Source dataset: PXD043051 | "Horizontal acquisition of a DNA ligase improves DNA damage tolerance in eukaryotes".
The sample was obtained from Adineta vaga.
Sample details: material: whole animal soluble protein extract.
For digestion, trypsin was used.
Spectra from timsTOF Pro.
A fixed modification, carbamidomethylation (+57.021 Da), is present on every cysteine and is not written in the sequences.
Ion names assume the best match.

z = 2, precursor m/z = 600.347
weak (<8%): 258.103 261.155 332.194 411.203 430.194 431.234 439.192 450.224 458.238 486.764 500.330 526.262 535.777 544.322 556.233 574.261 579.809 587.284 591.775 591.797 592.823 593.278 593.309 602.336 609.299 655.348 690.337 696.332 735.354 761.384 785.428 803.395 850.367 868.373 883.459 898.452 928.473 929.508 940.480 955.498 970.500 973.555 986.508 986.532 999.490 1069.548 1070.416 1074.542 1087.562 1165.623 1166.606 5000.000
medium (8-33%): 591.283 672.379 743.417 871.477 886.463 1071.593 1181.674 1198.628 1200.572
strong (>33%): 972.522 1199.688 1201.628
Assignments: y3 431.234; y4 544.322; y5 672.379; y6 743.417; y7 871.477; y8 972.522; y8 2+ 486.764; y9 1071.593; y5-NH3 655.348; y8-NH3 955.498; parent 1199.688
Ranked matches:
* KVTQAQIQQR | 0.99
Mods: none
Calculated monoisotopic mass: 1198.6782 Da
Share of listed intensity explained: 41%
Bond coverage: 7 of 9